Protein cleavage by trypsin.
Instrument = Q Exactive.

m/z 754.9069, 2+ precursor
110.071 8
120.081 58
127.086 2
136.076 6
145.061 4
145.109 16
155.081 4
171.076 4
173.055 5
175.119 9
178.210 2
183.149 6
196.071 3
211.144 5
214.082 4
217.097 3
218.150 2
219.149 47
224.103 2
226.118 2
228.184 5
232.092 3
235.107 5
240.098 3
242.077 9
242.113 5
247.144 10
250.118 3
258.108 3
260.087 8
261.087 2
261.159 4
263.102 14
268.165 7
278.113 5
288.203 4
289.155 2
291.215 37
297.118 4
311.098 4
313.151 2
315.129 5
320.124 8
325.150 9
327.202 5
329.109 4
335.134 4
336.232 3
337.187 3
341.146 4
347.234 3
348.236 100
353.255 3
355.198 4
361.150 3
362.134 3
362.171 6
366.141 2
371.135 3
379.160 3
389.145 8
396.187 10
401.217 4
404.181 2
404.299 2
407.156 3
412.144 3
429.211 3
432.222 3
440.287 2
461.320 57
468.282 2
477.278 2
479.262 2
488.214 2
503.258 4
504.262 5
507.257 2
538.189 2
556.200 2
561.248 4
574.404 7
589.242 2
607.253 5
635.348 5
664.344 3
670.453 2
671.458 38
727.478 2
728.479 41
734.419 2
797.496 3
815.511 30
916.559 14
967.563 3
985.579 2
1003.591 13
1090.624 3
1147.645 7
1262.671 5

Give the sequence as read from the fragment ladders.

The precursor appears at m/z 754.9069 with charge 2+; its neutral mass is 1507.799 Da.

y ions, from the C-terminus, starting at water plus a proton (19.018):
y1 291.215: +272.197 = K(+144.10)
y2 348.236: +57.021 = G
y3 461.320: +113.084 = L/I
y4 574.404: +113.084 = L/I
y5 671.458: +97.054 = P
y6 728.479: +57.021 = G
y7 815.511: +87.032 = S
y8 916.559: +101.048 = T
y9 1003.591: +87.032 = S
y10 1090.624: +87.033 = S
y11 1147.645: +57.021 = G
y12 1262.671: +115.026 = D
Taking the last y ion from MH+ leaves 246.14 = a gap that fits F + V (order open)

b series (read from the N-terminus; start 1.007, a proton):
b2 247.144: +246.137 = a gap that fits F + V (order open)
b3 362.171: +115.027 = D

The steps fix [246.137 Da]DGSSTSGPLLGK[+144.1021], where a mass stands for residues that they leave open. L is written for L/I.

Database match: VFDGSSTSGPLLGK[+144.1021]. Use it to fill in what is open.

Gap 246.137 -> VF (246.137)
Whole peptide: calculated 1507.800 Da, measured 1507.799.

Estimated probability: 99%
Peaks accounted for: 120.081 -> F immonium | 127.086 -> int GP-CO | 145.061 -> int GS | 145.109 -> tag ion | 155.081 -> int GP | 173.055 -> int DG | 183.149 -> int PL-CO | 211.144 -> int PL | 214.082 -> int GSS-H2O | 219.149 -> a2 | 224.103 -> int SGP-H2O | 232.092 -> int GSS | 235.107 -> int FD-CO | 242.077 -> int DGS-H2O | 242.113 -> int SGP | 247.144 -> b2 | 260.087 -> int DGS | 263.102 -> int FD | 268.165 -> int GPL | 291.215 -> y1 | 320.124 -> int FDG | 348.236 -> y2 | 355.198 -> int SGPL | 362.171 -> b3 | 407.156 -> int FDGS | 461.320 -> y3 | 488.214 -> b5-H2O | 574.404 -> y4 | 671.458 -> y5 | 728.479 -> y6 | 797.496 -> y7-H2O | 815.511 -> y7 | 916.559 -> y8 | 985.579 -> y9-H2O | 1003.591 -> y9 | 1090.624 -> y10 | 1147.645 -> y11 | 1262.671 -> y12